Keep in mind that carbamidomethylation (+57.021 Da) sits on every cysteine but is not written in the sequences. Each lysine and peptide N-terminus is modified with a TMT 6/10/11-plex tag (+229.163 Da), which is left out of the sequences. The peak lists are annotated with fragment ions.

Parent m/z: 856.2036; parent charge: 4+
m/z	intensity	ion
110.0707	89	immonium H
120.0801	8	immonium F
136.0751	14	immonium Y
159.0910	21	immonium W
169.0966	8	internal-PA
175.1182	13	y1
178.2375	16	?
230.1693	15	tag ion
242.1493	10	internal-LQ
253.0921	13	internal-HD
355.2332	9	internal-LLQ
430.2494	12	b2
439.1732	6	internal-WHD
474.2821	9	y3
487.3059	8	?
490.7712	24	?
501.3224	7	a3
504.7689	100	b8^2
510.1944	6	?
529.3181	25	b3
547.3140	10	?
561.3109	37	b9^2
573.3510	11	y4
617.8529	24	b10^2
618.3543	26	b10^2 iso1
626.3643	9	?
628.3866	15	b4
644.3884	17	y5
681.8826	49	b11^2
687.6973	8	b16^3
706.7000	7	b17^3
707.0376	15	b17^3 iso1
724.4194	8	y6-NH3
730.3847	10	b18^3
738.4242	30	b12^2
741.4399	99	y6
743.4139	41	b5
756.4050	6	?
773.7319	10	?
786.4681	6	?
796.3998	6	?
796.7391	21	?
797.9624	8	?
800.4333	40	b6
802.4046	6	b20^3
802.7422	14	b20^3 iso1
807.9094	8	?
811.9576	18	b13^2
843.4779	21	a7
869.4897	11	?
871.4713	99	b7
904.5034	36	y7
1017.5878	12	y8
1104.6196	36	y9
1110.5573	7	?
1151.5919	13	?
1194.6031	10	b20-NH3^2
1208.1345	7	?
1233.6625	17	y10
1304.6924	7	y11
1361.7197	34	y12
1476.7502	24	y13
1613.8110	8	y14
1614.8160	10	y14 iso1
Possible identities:
  AEVVDGAHLLQLFWHDGAESLYPAVWLR: 99%
Mods: only the fixed ones | Formula: C158[13C]4H238N39[15N]O42 | Theoretical neutral mass: 3420.7822 Da | Precursor mass error: +0.9 ppm | Share of listed intensity explained: 87% | Cleavages seen: 25 of 27 | Neutral mass: 3420.785 Da

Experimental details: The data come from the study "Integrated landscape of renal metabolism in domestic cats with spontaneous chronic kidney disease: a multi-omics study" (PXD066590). Sample source (organism): Felis catus. Sample conditions: material: kidney medulla. Proteolysis: trypsin. Instrument used: Orbitrap Fusion Lumos.